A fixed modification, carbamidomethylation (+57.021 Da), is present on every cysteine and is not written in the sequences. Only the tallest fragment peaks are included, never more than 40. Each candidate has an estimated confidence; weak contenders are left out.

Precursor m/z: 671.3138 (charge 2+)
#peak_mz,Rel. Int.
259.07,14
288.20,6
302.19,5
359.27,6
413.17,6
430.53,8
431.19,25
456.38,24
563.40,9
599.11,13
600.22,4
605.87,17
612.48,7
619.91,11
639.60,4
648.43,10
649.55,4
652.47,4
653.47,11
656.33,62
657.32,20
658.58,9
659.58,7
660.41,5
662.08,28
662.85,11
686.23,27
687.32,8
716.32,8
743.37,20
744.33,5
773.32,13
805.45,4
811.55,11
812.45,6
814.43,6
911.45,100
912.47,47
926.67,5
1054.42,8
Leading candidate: GDEEPASPEAARL
Estimated confidence: 0.90
Modified residues: none | Monoisotopic mass: 1340.6208 Da | Precursor error: -5.8 ppm | Share of listed intensity explained: 72% | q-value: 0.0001 | Measured neutral mass: 1340.613 Da | Order not fixed by the main ion series: G1-E3, P8-A10
Matched peaks: y2 (288.20) | b3 (302.19) | y3 (359.27) | b4 (431.19) | y9^2+ (456.38) | b6 (599.11) | b6 13C (600.22) | b12^2+ (605.87) | y6 (656.33) | y6 13C (657.32) | precursor-H2O^2+ (662.08) | b7 (686.23) | b7 13C (687.32) | y7 (743.37) | y7 13C (744.33) | y8 (814.43) | y9 (911.45) | y9 13C (912.47) | b11 (1054.42)

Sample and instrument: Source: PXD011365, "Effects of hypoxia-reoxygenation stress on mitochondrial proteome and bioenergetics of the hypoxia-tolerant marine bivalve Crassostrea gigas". The sample originates from Magallana gigas. Recorded for this sample: material: gill mitochondria; extract: phosphoprotein-enriched mitochondrial proteins. Digestion enzyme: trypsin. Fragment m/z values are accurate only to about 0.5.